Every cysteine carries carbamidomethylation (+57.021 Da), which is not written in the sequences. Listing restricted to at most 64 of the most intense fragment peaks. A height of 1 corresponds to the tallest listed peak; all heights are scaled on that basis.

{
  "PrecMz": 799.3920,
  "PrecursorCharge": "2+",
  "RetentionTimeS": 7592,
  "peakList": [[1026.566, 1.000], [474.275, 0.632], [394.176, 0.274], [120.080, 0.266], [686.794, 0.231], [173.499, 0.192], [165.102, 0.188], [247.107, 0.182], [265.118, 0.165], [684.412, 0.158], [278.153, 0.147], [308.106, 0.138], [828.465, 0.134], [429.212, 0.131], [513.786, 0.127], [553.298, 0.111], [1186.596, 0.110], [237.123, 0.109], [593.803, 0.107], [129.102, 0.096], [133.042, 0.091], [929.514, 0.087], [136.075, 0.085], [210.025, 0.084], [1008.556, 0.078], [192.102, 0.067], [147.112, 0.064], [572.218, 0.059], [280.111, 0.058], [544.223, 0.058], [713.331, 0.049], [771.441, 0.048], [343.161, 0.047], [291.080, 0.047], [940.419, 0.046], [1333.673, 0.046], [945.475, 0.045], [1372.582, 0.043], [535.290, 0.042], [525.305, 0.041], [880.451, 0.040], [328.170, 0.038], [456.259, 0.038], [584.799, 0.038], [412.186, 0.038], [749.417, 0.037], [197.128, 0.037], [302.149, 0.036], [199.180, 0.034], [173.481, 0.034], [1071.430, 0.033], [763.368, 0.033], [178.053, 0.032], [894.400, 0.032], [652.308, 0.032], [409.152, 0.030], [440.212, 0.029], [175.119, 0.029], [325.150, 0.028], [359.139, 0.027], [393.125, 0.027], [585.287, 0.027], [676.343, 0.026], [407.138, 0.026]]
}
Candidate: YTFCPTGSPIPVMK
Conf.: 99%
Modifications: only the fixed ones
Explained intensity: 74%
Bond coverage: 10 of 13
Protein match: Bis(monoacylglycero)phosphate synthase CLN5 (Cln5, Q3UMW8)
Residues: 57-70
Protein's organism: Mus musculus
Stretches of unproven order: Y1-T2, P9-I10, P11-V12
Fragment matches: immonium F 120.080, y1-H2O 129.102, immonium C(cam) 133.042, immonium Y 136.075, y1 147.112, internal PV 197.128, a2 237.123, b2-H2O 247.107, b2 265.118, y2 278.153, internal FC-CO 280.111, internal FC 308.106, internal PVM 328.170, internal PTGS 343.161, internal CPT 359.139, b3-H2O 394.176, internal TFC 409.152, b3 412.186, internal PTGSP 440.212, y9-H2O++ 456.259, y4 474.275, y10++ 513.786, a4 544.223, internal PTGSPI 553.298, b4 572.218, y11-H2O++ 584.799, y11-NH3++ 585.287, y11++ 593.803, y6 684.412, y7 771.441, y8 828.465, y9 929.514, y10-H2O 1008.556, y10 1026.566, y11 1186.596, y12 1333.673

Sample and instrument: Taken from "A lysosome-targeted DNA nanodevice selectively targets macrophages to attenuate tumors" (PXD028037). Source species: Mus musculus. Proteins were cut into peptides with trypsin. The instrument in this experiment was Orbitrap Fusion Lumos; ions were fragmented by HCD.